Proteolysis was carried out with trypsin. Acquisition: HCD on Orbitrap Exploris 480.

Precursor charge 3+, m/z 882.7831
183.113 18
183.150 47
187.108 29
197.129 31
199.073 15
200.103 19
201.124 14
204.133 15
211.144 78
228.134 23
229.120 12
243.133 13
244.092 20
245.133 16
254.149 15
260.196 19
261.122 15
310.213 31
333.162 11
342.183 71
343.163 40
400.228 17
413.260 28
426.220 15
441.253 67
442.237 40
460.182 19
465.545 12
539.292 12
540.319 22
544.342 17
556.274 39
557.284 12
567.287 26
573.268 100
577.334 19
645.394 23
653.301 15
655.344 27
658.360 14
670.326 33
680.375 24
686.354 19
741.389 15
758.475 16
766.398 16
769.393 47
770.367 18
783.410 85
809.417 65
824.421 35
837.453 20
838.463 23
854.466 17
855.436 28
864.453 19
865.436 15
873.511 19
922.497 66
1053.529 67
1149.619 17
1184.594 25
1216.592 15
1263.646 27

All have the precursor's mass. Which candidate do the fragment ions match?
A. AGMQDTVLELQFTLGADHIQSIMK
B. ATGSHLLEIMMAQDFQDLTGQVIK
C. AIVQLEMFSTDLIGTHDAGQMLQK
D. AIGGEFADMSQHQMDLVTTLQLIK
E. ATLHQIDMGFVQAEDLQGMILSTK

Candidate B, ATGSHLLEIMMAQDFQDLTGQVIK. The b and y ion matches total 0 for A, 12 for B, 0 for C, 1 for D and 0 for E.

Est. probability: 99%
Peak identities: 260.196: y2+, 539.292: a6+, 544.342: y5+, 567.287: b6+, 645.394: y6+, 680.375: b7+, 758.475: y7+, 809.417: b8+, 873.511: y8+, 922.497: b9+, 1053.529: b10+, 1184.594: b11+, 1263.646: y11+